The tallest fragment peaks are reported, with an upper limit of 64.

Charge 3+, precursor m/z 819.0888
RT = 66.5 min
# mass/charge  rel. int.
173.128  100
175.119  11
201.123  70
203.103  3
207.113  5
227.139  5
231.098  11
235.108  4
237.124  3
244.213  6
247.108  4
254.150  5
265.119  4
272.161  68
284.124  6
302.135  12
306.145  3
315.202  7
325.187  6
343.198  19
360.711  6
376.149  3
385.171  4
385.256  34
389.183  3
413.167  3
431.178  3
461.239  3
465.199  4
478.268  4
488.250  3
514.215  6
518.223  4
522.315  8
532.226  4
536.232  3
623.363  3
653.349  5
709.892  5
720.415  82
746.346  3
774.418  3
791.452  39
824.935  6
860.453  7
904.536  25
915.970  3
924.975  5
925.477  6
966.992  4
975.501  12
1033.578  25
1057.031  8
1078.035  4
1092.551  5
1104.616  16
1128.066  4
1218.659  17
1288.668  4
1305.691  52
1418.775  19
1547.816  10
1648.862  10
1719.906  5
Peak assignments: 175.119: y1+ +R; 385.256: y3+ +PI; 522.315: y4+ +H; 623.363: y5+ +T; 720.415: y6+ +P; 360.711: y6++; 791.452: y7+ +A; 904.536: y8+ +L; 1033.578: y9+ +E; 1104.616: y10+ +A; 1218.659: y11+ +N; 1305.691: y12+ +S; 653.349: y12++; 1418.775: y13+ +I; 709.892: y13++; 1547.816: y14+ +E; 774.418: y14++; 1648.862: y15+ +T; 824.935: y15++; 1719.906: y16+ +A; 860.453: y16++; 924.975: y17++ +E; 975.501: y18++ +T; 1057.031: y19++ +Y; 1092.551: y20++ +A; 1128.066: y21++ +A; 201.123: b2+ +SL; 272.161: b3+ +A; 343.198: b4+ +A; 1288.668: y12-NH3+; 915.970: y17-H2O++; 966.992: y18-NH3++; 254.150: b3-H2O+; 325.187: b4-H2O+; 488.250: b5-H2O+; 173.128: a2+; 315.202: a4+; 203.103: int TE-CO; 207.113: int AY-CO; 231.098: int TE; 235.108: int AY; 237.124: int YT-CO; 247.108: int YT-H2O; 265.119: int YT; 284.124: int TEA-H2O; 302.135: int TEA; 306.145: int AAY; 431.178: int EATE; 465.199: int AYTE; 925.477: y17++ isotope
Assignment: SLAAYTEATEISNAELAPTHPIR
Match confidence: 99%
Mods: none
Elemental formula: C107H171N29O37
Calculated mass: 2454.2391 Da
Error: +2.2 ppm
Explained intensity: 93%
Backbone bonds with an ion: 20 of 22
Species: Entamoeba histolytica
Observed mass: 2454.245 Da

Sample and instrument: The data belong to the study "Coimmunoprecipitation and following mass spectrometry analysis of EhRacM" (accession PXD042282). Sample species: Entamoeba histolytica HM-1:IMSS. Conditions of this sample: strain: HM-1:IMSS; material: trophozoites; genotype: HA-EhRacM overexpression; treatment: DSP crosslinking; medium: BIS medium; extract: anti-HA co-immunoprecipitation eluate. The digest was prepared with trypsin. Measured on Orbitrap Fusion Lumos.